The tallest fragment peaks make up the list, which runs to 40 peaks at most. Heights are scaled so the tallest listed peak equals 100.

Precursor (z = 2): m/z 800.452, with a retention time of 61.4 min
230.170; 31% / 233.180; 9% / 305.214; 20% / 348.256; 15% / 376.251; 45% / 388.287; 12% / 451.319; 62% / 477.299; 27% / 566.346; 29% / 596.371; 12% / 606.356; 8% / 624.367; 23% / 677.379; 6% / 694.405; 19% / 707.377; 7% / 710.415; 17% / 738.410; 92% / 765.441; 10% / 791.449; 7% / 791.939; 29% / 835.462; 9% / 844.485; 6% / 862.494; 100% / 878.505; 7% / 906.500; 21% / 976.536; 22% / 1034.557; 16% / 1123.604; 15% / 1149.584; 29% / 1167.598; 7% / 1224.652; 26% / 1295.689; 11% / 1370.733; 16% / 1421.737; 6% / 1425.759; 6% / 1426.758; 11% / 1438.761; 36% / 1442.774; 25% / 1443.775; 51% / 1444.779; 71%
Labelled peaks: y1 +K(tmtpro) 451.32, y2 +D 566.35, y3 +Q 694.41, y4 +A 765.44, y5 +P 862.49, y6 +N 976.54, y7 +F 1123.60, y8 +T 1224.65, b1 +(tmtpro)-A 376.25, b2 +T 477.30, b3 +F 624.37, b4 +N 738.41, b5 +P 835.46, b6 +A 906.50, b7 +Q 1034.56, b8 +D 1149.58, y3-NH3 677.38, y5-H2O 844.49, b3-H2O 606.36, a1 348.26, a3 596.37, a4 710.42, a6 878.51, precursor-H2O++ 791.45, precursor-NH3++ 791.94, cleaved tag 305.21
Putative IDs: {"(tmtpro)-ATFNPAQDK(tmtpro)": "secure"}
Mods: a TMTpro tag on the N-terminus and a TMTpro tag on K9; Calculated mass: 1598.8914 Da; From protein: Podocalyxin (PODXL, O00592); Species: Homo sapiens; Residues whose order the peaks leave open: none

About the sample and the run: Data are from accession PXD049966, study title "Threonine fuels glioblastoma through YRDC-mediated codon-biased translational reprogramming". This one is from Homo sapiens. The study asks how threonine and the tRNA t6A-modifying enzyme YRDC support elevated translation in glioblastoma stem cells. Proteomes of patient-derived glioblastoma stem cells grown in control or threonine-altered medium were compared using multiplexed TMTpro labelling. The sample: strain: GSC456; material: glioblastoma stem cells; health: glioblastoma; fraction: 04. Digestion enzyme: trypsin. Spectra were recorded on Orbitrap Fusion Lumos using HCD fragmentation.